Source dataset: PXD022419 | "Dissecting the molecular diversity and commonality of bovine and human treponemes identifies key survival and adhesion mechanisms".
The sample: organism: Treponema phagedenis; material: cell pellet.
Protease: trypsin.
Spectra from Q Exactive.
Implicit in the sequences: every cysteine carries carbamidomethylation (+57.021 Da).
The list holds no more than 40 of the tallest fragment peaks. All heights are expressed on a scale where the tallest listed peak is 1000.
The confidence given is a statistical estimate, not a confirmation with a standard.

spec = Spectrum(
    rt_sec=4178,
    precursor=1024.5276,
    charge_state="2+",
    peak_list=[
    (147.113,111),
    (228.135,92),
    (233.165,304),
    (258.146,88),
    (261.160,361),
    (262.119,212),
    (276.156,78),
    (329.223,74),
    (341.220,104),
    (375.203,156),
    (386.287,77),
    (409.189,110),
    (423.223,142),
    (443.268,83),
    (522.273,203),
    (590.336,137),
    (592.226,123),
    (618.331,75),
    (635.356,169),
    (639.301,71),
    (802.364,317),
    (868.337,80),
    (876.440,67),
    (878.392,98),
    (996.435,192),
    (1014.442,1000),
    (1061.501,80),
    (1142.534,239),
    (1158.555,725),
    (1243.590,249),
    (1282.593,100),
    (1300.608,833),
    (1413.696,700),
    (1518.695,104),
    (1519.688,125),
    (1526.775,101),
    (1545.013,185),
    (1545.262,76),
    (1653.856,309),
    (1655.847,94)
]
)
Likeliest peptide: LFFNLLGTKPDYTDFEK [99%]
Modifications: none
Monoisotopic mass: 2047.0302 Da
Mass error: +5.1 ppm
Explained intensity: 73%
Cleavages seen: 12 of 16
Source protein: Phenylalanine--tRNA ligase beta subunit (pheT, A0A0B7GSH2)
Residues: 31-47
Observed mass: 2047.041 Da
Identified fragments: 147.113 [y1], 276.156 [y2], 423.223 [y3], 639.301 [y5], 802.364 [y6], 1014.442 [y8], 1142.534 [y9], 1243.590 [y10], 1300.608 [y11], 1413.696 [y12], 1526.775 [y13], 261.160 [b2], 522.273 [b4], 635.356 [b5], 258.146 [y2-H2O], 996.435 [y8-H2O], 1282.593 [y11-H2O], 618.331 [b5-NH3], 233.165 [a2], 228.135 [internal-NL], 262.119 [internal-FN], 341.220 [internal-NLL], 375.203 [internal-FNL], 409.189 [internal-FFN], 592.226 [internal-PDYTD]